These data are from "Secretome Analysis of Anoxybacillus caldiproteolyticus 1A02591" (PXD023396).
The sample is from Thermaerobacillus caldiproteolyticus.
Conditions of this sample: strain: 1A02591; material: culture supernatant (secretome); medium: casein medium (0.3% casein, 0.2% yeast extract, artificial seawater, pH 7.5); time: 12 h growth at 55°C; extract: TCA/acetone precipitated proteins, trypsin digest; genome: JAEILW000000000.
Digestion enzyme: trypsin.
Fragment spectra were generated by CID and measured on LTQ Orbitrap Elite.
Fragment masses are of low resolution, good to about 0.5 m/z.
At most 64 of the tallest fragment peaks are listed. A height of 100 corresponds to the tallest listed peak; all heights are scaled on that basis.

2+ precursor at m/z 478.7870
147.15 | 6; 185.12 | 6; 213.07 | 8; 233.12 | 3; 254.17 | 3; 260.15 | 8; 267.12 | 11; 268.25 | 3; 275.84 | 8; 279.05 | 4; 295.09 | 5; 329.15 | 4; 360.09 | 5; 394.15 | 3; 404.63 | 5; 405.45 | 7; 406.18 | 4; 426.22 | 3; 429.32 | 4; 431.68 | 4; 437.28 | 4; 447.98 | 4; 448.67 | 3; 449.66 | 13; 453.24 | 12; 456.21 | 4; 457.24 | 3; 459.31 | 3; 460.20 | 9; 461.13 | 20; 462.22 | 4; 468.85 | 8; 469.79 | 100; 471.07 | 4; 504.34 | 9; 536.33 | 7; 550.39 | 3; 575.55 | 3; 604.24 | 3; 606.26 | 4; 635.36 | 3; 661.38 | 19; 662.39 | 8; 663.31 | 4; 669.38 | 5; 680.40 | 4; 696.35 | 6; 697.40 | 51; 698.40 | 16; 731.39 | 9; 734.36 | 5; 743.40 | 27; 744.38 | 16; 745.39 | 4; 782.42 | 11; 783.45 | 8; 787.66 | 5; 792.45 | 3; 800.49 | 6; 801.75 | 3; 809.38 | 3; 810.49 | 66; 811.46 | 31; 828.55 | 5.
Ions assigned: {"147.15": "y1", "254.17": "b2", "260.15": "y2", "453.24": "b4", "469.79": "precursor-H2O^2", "504.34": "y4", "550.39": "b5", "669.38": "a6", "680.40": "b6-NH3", "697.40": "b6", "698.40": "b6 13C", "782.42": "a7 or y7-H2O", "792.45": "b7-H2O", "800.49": "y7", "810.49": "b7", "811.46": "b7 13C"}
Putative peptide: RPQAPFLK [99%]
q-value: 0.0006
Protein: Peptide/nickel transport system substrate-binding protein (HNR31_003347, A0A7V9Z9G4)
Protein positions: 171-178
Residues whose order the peaks leave open: Q3-A4